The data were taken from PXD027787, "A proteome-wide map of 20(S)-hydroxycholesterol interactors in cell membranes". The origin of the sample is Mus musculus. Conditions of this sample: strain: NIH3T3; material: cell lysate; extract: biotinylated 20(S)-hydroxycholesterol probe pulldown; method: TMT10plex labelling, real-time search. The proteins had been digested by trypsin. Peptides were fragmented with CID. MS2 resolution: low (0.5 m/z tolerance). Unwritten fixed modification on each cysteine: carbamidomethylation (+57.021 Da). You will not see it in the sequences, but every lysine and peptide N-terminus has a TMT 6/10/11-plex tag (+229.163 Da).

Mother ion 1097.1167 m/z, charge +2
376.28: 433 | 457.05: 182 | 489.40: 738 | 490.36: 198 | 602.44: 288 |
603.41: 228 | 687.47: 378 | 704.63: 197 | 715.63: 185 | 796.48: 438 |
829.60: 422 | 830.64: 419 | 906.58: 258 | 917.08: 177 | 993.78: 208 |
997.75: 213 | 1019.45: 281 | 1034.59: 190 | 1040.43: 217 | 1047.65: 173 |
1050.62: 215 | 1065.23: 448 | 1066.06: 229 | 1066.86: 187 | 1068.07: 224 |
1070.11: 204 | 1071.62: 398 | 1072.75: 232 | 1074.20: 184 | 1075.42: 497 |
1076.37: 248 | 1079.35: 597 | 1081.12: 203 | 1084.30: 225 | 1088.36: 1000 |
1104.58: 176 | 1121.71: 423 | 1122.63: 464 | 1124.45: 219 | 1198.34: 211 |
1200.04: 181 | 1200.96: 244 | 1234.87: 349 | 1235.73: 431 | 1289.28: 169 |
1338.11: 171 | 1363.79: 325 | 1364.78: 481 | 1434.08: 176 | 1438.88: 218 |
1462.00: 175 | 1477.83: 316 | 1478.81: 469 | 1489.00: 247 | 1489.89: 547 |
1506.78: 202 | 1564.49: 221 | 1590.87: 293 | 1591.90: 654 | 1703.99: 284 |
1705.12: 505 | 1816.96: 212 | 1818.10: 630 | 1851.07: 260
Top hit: NRDTVYEEQINILK (0.55)
Precursor neutral mass: 2192.219 Da
Peak labels: 376.28 is y1 | 489.40 is y2 | 490.36 is y2 isotope | 602.44 is y3 | 796.48 is b11^2+ | 829.60 is y5 | 1088.36 is parent-H2O^2+ | 1364.78 is b9 | 1477.83 is y10 or b10 | 1591.90 is b11 | 1705.12 is b12 | 1818.10 is b13